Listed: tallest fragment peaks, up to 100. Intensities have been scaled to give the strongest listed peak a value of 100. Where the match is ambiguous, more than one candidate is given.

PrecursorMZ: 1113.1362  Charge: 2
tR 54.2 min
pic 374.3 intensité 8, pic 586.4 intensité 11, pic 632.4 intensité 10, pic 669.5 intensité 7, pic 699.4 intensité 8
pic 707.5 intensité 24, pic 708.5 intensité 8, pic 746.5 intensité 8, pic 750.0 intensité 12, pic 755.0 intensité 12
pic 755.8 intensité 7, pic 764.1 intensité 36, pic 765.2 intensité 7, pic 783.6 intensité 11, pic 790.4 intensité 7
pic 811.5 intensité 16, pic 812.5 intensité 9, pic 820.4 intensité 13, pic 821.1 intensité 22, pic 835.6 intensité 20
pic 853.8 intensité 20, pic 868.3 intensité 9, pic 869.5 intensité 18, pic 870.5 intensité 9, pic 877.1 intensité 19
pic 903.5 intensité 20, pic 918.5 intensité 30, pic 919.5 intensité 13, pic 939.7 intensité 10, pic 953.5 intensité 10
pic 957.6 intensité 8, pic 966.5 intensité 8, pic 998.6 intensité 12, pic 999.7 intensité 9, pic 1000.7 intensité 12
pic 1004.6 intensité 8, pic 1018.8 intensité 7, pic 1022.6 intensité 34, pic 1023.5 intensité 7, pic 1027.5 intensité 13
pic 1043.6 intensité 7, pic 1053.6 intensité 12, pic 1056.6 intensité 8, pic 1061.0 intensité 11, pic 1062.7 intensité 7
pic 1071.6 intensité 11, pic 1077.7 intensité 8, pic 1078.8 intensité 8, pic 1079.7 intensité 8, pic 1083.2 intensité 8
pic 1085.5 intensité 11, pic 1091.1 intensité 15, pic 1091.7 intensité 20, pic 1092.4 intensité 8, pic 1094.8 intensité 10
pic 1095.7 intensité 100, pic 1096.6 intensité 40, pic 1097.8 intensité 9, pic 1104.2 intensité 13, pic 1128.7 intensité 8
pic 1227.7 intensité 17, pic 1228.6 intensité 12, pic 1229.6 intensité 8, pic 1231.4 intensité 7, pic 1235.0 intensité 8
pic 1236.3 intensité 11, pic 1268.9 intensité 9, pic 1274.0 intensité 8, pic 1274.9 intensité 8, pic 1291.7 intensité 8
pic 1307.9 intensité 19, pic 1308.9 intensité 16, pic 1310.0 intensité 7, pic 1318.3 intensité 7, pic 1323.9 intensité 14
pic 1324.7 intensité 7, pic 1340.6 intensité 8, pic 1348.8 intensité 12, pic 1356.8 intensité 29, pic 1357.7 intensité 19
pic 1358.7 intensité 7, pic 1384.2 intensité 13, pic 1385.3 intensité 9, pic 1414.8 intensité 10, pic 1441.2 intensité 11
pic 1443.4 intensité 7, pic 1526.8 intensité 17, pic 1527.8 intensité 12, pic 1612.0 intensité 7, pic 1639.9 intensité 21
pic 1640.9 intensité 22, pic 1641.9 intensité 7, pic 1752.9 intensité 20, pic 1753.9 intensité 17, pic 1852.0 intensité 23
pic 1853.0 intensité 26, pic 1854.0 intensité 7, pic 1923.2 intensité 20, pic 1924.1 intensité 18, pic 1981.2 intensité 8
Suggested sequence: TAFAEQNRPLVEGLILVAGVK
Chance of being right: 99%
PTMs: none
Elemental formula: C101H169N27O29
Precursor error: -0.0 ppm
Share of listed intensity explained: 42%
Bond coverage: 12 of 20
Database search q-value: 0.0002
Precursor neutral mass: 2224.258 Da
Peak identities: [(374.3, "y4"), (586.4, "y6"), (699.4, "y7"), (812.5, "y8"), (869.5, "y9"), (998.6, "y10"), (1307.9, "y13"), (853.8, "y16++"), (1062.7, "y20++"), (918.5, "b8"), (1128.7, "b10"), (1227.7, "b11"), (1356.8, "b12"), (707.5, "b13++"), (1526.8, "b14"), (764.1, "b14++"), (1639.9, "b15"), (1752.9, "b16"), (877.1, "b16++"), (1852.0, "b17"), (1923.2, "b18"), (1079.7, "y11-H2O"), (1612.0, "a15"), (1104.2, "p-H2O++"), (870.5, "y9 isotope"), (919.5, "b8 isotope"), (999.7, "y10 isotope"), (1228.6, "b11 isotope"), (1308.9, "y13 isotope"), (1357.7, "b12 isotope"), (1527.8, "b14 isotope"), (1640.9, "b15 isotope"), (1753.9, "b16 isotope"), (1853.0, "b17 isotope"), (1924.1, "b18 isotope")]

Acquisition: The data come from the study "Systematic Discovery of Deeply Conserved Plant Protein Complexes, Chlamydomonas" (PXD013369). Sample from Chlamydomonas reinhardtii. Experimental condition: run type: fraction series; material: whole cells; fraction: 50. Enzyme: trypsin. Fragmentation used: CID. Fragment tolerance: 0.5 m/z.